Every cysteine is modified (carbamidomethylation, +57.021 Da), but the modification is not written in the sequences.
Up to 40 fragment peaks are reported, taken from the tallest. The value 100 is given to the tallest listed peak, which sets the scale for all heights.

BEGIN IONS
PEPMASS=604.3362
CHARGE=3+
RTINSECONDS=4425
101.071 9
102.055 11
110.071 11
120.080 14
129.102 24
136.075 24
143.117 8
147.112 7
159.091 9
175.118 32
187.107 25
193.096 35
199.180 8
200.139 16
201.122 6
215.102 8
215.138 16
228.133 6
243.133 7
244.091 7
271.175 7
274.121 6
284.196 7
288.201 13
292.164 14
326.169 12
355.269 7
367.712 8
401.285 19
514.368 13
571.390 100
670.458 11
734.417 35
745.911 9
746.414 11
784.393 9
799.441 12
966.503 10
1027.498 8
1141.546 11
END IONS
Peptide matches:
1) KLLDQGQ[+0.9840]AGDNVGLLLR, probability 50%
2) KLLDQ[+0.9840]GQAGDNVGLLLR, probability 35%
3) KLLDQGQAGDN[+0.9840]VGLLLR, probability 10%
Organism: Mycobacterium tuberculosis; Observed mass: 1809.987 Da
Fragment assignments under the best match: {"immonium Q": 101.071, "y1+": 175.118, "internal AGD": 244.091, "y2-NH3+": 271.175, "internal GLL": 284.196, "y2+": 288.201, "b3+": 355.269, "y3+": 401.285, "y4+": 514.368, "y5+": 571.390, "y6+": 670.458, "b10+": 1027.498, "b11+": 1141.546}

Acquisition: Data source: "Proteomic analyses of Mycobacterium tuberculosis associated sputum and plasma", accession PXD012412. Species listed for the study: Mycobacterium tuberculosis and Homo sapiens. Digest: trypsin. MS2 spectra: HCD, acquired on Q Exactive.